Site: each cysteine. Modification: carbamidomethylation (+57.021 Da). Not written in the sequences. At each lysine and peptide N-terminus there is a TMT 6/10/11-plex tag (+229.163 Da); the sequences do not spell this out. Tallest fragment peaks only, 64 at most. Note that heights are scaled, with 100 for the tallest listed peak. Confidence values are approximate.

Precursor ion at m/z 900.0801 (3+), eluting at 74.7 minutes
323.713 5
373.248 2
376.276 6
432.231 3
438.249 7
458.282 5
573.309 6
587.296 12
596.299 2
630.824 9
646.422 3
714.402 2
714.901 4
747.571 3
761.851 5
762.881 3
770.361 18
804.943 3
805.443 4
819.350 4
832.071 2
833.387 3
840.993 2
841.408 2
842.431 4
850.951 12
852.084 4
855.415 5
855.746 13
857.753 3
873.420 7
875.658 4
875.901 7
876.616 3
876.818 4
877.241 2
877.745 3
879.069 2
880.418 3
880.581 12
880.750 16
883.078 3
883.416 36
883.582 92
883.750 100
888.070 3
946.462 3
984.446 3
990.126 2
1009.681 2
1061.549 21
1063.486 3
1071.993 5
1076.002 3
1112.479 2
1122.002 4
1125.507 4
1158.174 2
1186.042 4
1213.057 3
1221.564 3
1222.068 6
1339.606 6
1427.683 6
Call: IDNLFNDHNDNS(ph)DNDNRK - 90%
PTMs: phosphorylation on S12
Chemical formula: C102[13C]8H171N32[15N]2O43P
Error: -0.0 ppm
Bonds covered: 6 of 17
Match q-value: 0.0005
Protein match: Cell cycle associated protein, putative (PF3D7_1220300, Q8I5L0)
Position in protein: 2080-2097
Species: Plasmodium falciparum
Measured neutral mass: 2697.218 Da
Order not shown by the fragments: I1-D2, N3-D7, H8-D10, N11-D13, N14-D15, N16-R17
Fragment annotation:
323.713 5 y3++
373.248 2 unassigned
376.276 6 y1
432.231 3 unassigned
438.249 7 y5++
458.282 5 b2
573.309 6 unassigned
587.296 12 y8-H3PO4++
596.299 2 unassigned
630.824 9 unassigned
646.422 3 y3
714.402 2 unassigned
714.901 4 unassigned
747.571 3 unassigned
761.851 5 unassigned
762.881 3 unassigned
770.361 18 y11-H3PO4++
804.943 3 unassigned
805.443 4 unassigned
819.350 4 y11++
832.071 2 unassigned
833.387 3 unassigned
840.993 2 unassigned
841.408 2 unassigned
842.431 4 unassigned
850.951 12 unassigned
852.084 4 unassigned
855.415 5 unassigned
855.746 13 unassigned
857.753 3 unassigned
873.420 7 unassigned
875.658 4 unassigned
875.901 7 unassigned
876.616 3 unassigned
876.818 4 unassigned
877.241 2 unassigned
877.745 3 unassigned
879.069 2 unassigned
880.418 3 unassigned
880.581 12 unassigned
880.750 16 unassigned
883.078 3 unassigned
883.416 36 unassigned
883.582 92 unassigned
883.750 100 unassigned
888.070 3 unassigned
946.462 3 unassigned
984.446 3 unassigned
990.126 2 unassigned
1009.681 2 unassigned
1061.549 21 b7
1063.486 3 unassigned
1071.993 5 y16-H3PO4++
1076.002 3 unassigned
1112.479 2 unassigned
1122.002 4 unassigned
1125.507 4 unassigned
1158.174 2 unassigned
1186.042 4 unassigned
1213.057 3 unassigned
1221.564 3 unassigned
1222.068 6 unassigned
1339.606 6 unassigned
1427.683 6 b10

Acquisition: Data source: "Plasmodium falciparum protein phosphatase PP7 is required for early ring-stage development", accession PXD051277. Species of origin: Plasmodium falciparum 3D7. Conditions of this sample: strain: 3D7 DiCre PP7-HA:loxP; material: schizonts (saponin-lysed parasite pellet); medium: RPMI 1640 with Albumax II in human erythrocytes; extract: SMOAC phosphopeptide enrichment, basic reversed-phase fractionation; tmt channels: vehicle (DMSO) vs rapamycin-induced PP7 disruption, 5 each; fraction: fraction 4. Proteolysis was carried out with trypsin. Data were collected with CID fragmentation on Orbitrap Eclipse.